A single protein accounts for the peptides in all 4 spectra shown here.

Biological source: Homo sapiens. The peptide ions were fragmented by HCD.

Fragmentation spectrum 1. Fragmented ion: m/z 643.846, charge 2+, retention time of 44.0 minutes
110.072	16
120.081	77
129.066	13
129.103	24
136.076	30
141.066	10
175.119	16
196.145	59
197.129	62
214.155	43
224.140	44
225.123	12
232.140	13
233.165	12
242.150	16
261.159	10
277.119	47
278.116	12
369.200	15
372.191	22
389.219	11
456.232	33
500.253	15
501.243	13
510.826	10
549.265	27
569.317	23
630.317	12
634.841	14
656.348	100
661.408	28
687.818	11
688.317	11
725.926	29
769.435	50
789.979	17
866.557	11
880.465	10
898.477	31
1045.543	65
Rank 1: QLFEISLSHGR
Confidence: 99%
Peak annotations: [(110.07, "imm. H"), (120.08, "imm. F"), (175.12, "y(1)+"), (214.16, "a(2)+"), (224.14, "b(2)-H2O+"), (225.12, "b(2)-NH3+"), (232.14, "y(2)+"), (233.17, "LF-CO internal"), (242.15, "b(2)+"), (261.16, "LF internal"), (277.12, "FE internal"), (369.20, "y(3)+"), (372.19, "b(3)-NH3+"), (389.22, "b(3)+"), (456.23, "y(4)+"), (500.25, "b(4)-H2O+"), (569.32, "y(5)+"), (634.84, "parent-H2O++"), (656.35, "y(6)+"), (769.44, "y(7)+"), (880.47, "y(8)-H2O+"), (898.48, "y(8)+"), (1045.54, "y(9)+")]

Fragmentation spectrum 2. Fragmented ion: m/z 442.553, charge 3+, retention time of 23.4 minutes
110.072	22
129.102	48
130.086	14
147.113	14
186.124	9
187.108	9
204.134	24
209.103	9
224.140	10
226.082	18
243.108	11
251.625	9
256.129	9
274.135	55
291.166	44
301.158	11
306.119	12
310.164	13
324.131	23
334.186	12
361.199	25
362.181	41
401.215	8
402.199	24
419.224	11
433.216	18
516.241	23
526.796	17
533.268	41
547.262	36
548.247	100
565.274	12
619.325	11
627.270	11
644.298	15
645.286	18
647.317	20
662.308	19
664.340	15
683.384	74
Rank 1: QLHADVENQSGK
Confidence: 99%
Peak annotations: [(110.07, "imm. H"), (129.10, "y(1)-H2O+"), (130.09, "y(1)-NH3+"), (147.11, "y(1)+"), (186.12, "y(2)-H2O+"), (187.11, "y(2)-NH3+"), (204.13, "y(2)+"), (209.10, "HA internal"), (224.14, "b(2)-H2O+"), (243.11, "NQ internal"), (291.17, "y(3)+"), (324.13, "HAD internal"), (361.20, "b(3)-H2O+"), (362.18, "b(3)-NH3+"), (401.22, "y(4)-H2O+"), (402.20, "y(4)-NH3+"), (419.22, "y(4)+"), (433.22, "b(4)-NH3+"), (516.24, "y(5)-NH3+"), (533.27, "y(5)+"), (547.26, "b(5)-H2O+"), (548.25, "b(5)-NH3+"), (565.27, "b(5)+"), (644.30, "y(6)-H2O+"), (645.29, "y(6)-NH3+"), (647.32, "b(6)-NH3+"), (662.31, "y(6)+"), (664.34, "b(6)+")]

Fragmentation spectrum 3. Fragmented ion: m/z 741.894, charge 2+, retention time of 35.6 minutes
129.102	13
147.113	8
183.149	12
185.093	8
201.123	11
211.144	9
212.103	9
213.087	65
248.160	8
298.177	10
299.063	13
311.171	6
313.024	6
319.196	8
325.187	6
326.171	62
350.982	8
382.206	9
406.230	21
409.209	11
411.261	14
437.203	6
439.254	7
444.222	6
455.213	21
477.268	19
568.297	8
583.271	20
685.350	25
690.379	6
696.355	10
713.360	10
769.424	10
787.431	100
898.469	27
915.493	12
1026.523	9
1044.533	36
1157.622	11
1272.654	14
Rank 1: IPDIEQPNVASATK
Confidence: 99%
Peak annotations: [(129.10, "y(1)-H2O+"), (147.11, "y(1)+"), (183.15, "a(2)+"), (185.09, "PD-CO internal"), (211.14, "b(2)+"), (212.10, "PN internal"), (213.09, "PD internal"), (248.16, "y(2)+"), (298.18, "a(3)+"), (311.17, "PNV internal"), (319.20, "y(3)+"), (326.17, "b(3)+"), (382.21, "PNVA internal"), (406.23, "y(4)+"), (411.26, "a(4)+"), (439.25, "b(4)+"), (455.21, "PDIE internal"), (477.27, "y(5)+"), (568.30, "b(5)+"), (583.27, "PDIEQ internal"), (685.35, "y(13)++"), (690.38, "y(7)+"), (696.36, "b(6)+"), (769.42, "y(8)-H2O+"), (787.43, "y(8)+"), (898.47, "y(9)-NH3+"), (915.49, "y(9)+"), (1026.52, "y(10)-H2O+"), (1044.53, "y(10)+"), (1157.62, "y(11)+"), (1272.65, "y(12)+")]

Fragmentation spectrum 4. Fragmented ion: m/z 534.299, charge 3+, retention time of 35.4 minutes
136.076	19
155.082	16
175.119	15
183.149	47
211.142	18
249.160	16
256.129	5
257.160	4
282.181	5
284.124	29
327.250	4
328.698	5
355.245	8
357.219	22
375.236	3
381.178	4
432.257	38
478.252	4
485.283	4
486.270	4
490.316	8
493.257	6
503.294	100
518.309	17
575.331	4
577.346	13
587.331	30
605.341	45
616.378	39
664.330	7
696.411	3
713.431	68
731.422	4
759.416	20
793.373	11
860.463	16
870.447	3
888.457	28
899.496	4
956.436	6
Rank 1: RVVYSPGEPLAGTVR
Confidence: 99%
Peak annotations: [(136.08, "imm. Y"), (155.08, "PG internal"), (175.12, "y(1)+"), (183.15, "PL-CO internal"), (211.14, "PL internal"), (257.16, "y(2)-NH3+"), (282.18, "PLA internal"), (284.12, "PGE internal"), (327.25, "a(3)+"), (355.25, "b(3)+"), (357.22, "y(7)++"), (375.24, "y(3)+"), (381.18, "PGEP internal"), (432.26, "y(4)+"), (485.28, "y(5)-H2O+"), (486.27, "y(5)-NH3+"), (490.32, "a(4)+"), (493.26, "b(9)++"), (503.29, "y(5)+"), (518.31, "b(4)+"), (577.35, "a(5)+"), (587.33, "b(5)-H2O+"), (605.34, "b(5)+"), (616.38, "y(6)+"), (696.41, "y(7)-NH3+"), (713.43, "y(7)+"), (731.42, "a(7)+"), (759.42, "b(7)+"), (860.46, "a(8)+"), (870.45, "b(8)-H2O+"), (888.46, "b(8)+"), (899.50, "y(9)+")]

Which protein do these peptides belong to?
Arrestin domain-containing protein 1 (ARRDC1, Q8N5I2).

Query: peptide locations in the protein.
QLFEISLSHGR (5-15), RVVYSPGEPLAGTVR (15-29), IPDIEQPNVASATK (141-154), QLHADVENQSGK (184-195).

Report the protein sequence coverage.
51 of 433 residues covered (12%).